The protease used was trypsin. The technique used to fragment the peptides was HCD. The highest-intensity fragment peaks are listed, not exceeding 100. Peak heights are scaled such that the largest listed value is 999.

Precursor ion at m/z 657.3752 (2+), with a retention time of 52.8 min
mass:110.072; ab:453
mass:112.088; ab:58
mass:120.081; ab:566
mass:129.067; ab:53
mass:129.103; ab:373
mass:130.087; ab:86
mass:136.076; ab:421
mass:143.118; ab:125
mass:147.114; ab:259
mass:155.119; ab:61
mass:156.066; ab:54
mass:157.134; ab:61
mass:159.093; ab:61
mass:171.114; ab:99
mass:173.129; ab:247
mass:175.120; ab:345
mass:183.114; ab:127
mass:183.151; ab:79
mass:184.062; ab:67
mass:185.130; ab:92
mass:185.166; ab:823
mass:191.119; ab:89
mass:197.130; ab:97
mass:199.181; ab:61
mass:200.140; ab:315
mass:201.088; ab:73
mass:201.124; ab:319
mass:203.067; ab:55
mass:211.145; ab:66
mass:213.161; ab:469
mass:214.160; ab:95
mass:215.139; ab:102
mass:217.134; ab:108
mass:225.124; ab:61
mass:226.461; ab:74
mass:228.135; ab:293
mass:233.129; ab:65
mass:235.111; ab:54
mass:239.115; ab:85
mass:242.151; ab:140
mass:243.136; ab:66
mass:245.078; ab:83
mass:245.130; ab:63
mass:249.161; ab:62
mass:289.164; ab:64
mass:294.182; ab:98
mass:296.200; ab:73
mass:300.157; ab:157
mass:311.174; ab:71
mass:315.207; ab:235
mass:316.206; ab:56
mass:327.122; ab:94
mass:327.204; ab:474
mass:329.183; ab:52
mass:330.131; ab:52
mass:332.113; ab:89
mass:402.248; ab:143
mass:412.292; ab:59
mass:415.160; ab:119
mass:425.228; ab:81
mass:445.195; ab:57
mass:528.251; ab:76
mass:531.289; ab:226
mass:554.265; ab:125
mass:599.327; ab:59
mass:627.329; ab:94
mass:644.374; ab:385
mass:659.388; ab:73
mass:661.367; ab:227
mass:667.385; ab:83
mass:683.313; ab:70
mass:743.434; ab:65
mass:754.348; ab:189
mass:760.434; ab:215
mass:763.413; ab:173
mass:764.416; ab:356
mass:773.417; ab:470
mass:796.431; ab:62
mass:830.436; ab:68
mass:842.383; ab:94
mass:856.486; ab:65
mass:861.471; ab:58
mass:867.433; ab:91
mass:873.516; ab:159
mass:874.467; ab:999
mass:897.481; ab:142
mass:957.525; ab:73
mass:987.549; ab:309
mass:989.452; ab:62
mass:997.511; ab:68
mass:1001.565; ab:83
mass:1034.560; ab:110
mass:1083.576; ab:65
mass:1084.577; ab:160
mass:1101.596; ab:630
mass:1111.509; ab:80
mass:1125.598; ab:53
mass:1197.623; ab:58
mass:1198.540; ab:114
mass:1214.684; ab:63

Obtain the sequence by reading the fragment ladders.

Precursor neutral mass is 1312.736 Da (m/z 657.3752, charge state 2+).

y series, C-terminal residue first, counted from water plus a proton (19.018):
y1 175.120: +156.102 = R
y2 289.164: +114.044 = N
y3 402.248: +113.084 = L/I
y4 531.289: +129.041 = E
y5 644.374: +113.085 = L/I
y6 773.417: +129.043 = E
y7 874.467: +101.050 = T
y8 987.549: +113.082 = L/I
y9 1101.596: +114.047 = N
y10 1214.684: +113.088 = L/I
From the last y ion up to MH+: 99.06 = V

b series | from N-terminus | start H+ (1.007):
b2 213.161: +212.154 = maybe L/I + V; order not shown
b3 327.204: +114.043 = N

The peptide in the match is VLNLTEIELNR, at 1312.735 Da by calculation. Telling L from I takes more than these masses.

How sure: very high, 99%
Ion assignments: 112.088 [imm(R-NH3)], 175.120 [y1], 185.166 [a2], 213.161 [b2], 289.164 [y2], 311.174 [internal-NLT-H2O], 327.204 [b3], 329.183 [internal-NLT], 402.248 [y3], 531.289 [y4], 599.327 [y10-NH3^2], 644.374 [y5], 773.417 [y6], 874.467 [y7], 987.549 [y8], 1083.576 [y9-H2O], 1084.577 [y9-NH3], 1101.596 [y9], 1214.684 [y10]